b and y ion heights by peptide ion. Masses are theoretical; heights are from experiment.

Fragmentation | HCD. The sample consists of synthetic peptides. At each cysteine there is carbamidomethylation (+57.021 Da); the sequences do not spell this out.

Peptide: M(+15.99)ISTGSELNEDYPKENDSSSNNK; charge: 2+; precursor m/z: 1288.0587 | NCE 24
261.127 (11) (b2); 261.156 (8) (y2); 348.159 (8) (b3); 375.199 (5) (y3);
462.231 (14) (y4); 549.263 (14) (y5); 636.295 (65) (y6); 722.303 (14) (b7);
751.322 (11) (y7); 835.387 (11) (b8); 865.365 (16) (y8); 949.430 (5) (b9);
991.932 (3) (y17++); 994.407 (14) (y9); 1035.448 (5) (y18++); 1063.959 (19) (y19++);
1078.472 (11) (b10); 1114.483 (14) (y20++); 1122.502 (5) (y10); 1157.984 (59) (b21++);
1193.499 (68) (b11); 1215.006 (16) (b22++); 1219.555 (100) (y11); 1356.562 (24) (b12);
1382.618 (86) (y12); 1497.645 (22) (y13); 1626.688 (14) (y14); 1710.753 (8) (b15);
1740.731 (19) (y15); 1853.815 (8) (y16); 1939.823 (16) (b17)

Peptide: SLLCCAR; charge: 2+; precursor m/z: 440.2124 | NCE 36
175.119 (22) (y1); 201.123 (29) (b2); 246.156 (8) (y2); 283.612 (3) (y4++);
340.154 (2) (y5++); 406.187 (28) (y3); 566.217 (92) (y4); 679.301 (100) (y5);
792.385 (2) (y6)

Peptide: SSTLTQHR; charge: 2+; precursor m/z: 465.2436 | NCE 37
175.071 (13) (b2); 175.119 (46) (y1); 271.146 (7) (y4++); 276.119 (4) (b3);
312.178 (20) (y2); 327.688 (6) (y5++); 378.212 (3) (y6++); 440.236 (26) (y3);
541.284 (100) (y4); 654.368 (47) (y5); 755.416 (33) (y6); 842.448 (4) (y7)

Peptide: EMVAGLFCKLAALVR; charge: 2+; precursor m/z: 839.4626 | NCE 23
175.119 (46) (y1); 261.090 (31) (b2); 274.187 (15) (y2); 360.159 (29) (b3);
387.271 (21) (y3); 431.196 (23) (b4); 458.309 (25) (y4); 488.217 (16) (b5);
529.346 (39) (y5); 601.301 (46) (b6); 624.368 (51) (y11++); 642.430 (37) (y6);
659.887 (100) (y12++); 709.421 (94) (y13++); 748.370 (23) (b7); 770.525 (22) (y7);
774.941 (44) (y14++); 908.400 (9) (b8); 930.555 (58) (y8); 1036.495 (10) (b9);
1077.624 (90) (y9); 1149.579 (13) (b10); 1190.708 (13) (y10); 1220.617 (14) (b11);
1247.729 (50) (y11); 1291.654 (13) (b12); 1318.766 (37) (y12); 1503.806 (19) (b14)

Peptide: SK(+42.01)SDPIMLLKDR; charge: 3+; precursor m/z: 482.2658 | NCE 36
175.119 (38) (y1); 258.145 (21) (b2); 290.146 (8) (y2); 322.708 (2) (y5++);
345.177 (6) (b3); 388.228 (7) (y6++); 418.241 (23) (y3); 444.770 (6) (y7++);
460.204 (13) (b4); 493.297 (32) (y8++); 531.325 (43) (y4); 557.257 (6) (b5);
594.326 (5) (y10++); 644.409 (51) (y5); 670.341 (6) (b6); 775.449 (100) (y6);
801.381 (2) (b7); 888.534 (18) (y7); 985.586 (20) (y8)

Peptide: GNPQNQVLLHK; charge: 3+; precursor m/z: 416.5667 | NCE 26
147.113 (9) (y1); 172.072 (25) (b2); 255.674 (1) (y4++); 284.172 (11) (y2);
397.256 (11) (y3); 426.259 (3) (y7++); 490.288 (3) (y8++); 510.340 (19) (y4);
538.814 (100) (y9++); 609.408 (6) (y5); 737.467 (2) (y6); 851.510 (18) (y7);
979.568 (5) (y8)

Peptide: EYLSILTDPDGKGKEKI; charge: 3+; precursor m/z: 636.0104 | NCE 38
132.102 (6) (y1); 260.197 (27) (y2); 293.113 (60) (b2); 380.240 (9) (y7++);
389.239 (7) (y3); 406.197 (6) (b3); 437.753 (6) (y8++); 486.280 (100) (y9++);
493.229 (4) (b4); 517.334 (5) (y4); 543.793 (15) (y10++); 574.356 (27) (y5);
594.317 (24) (y11++); 650.859 (23) (y12++); 695.348 (5) (b13++); 702.451 (5) (y6);
707.401 (6) (y13++); 750.917 (7) (y14++); 759.472 (36) (y7); 807.459 (2) (y15++);
874.499 (14) (y8); 971.552 (88) (y9); 1086.579 (15) (y10); 1187.627 (19) (y11);
1300.711 (10) (y12)

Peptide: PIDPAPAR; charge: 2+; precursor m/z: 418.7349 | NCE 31
175.119 (5) (y1); 211.144 (7) (b2); 256.153 (2) (y5++); 326.171 (16) (b3);
343.209 (5) (y3); 414.246 (3) (y4); 494.261 (3) (b5); 511.299 (100) (y5);
626.326 (15) (y6); 739.410 (5) (y7)